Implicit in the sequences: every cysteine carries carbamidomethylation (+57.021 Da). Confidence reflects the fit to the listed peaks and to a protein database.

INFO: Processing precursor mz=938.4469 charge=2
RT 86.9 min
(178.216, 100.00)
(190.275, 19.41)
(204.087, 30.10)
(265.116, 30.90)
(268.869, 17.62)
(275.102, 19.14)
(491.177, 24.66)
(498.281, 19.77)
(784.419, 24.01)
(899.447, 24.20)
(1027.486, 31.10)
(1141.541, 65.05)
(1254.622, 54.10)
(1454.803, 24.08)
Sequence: EYESILNQDLMEHVR, probability 0.90
Mods: none; Precursor error: -2.1 ppm; Intensity explained: 56%; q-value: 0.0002; Source protein: Guanine nucleotide exchange factor DBS (MCF2L, O15068); Location: 520-534; Protein's organism: Homo sapiens
Fragment ions:
y6: 784.42
y7: 899.45
y8: 1027.49
y9: 1141.54
y10: 1254.62
b2-H2O: 275.10
b4-H2O: 491.18
a2: 265.12

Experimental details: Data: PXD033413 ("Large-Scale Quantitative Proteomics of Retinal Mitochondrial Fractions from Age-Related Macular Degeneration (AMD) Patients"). Species sampled: Homo sapiens. Sample details: material: retinal pigment epithelium, organelle-enriched fraction; clinical group: early AMD (Minnesota Grading System stage 2). Proteins were proteolysed with trypsin. Instrument used: Orbitrap Fusion Lumos.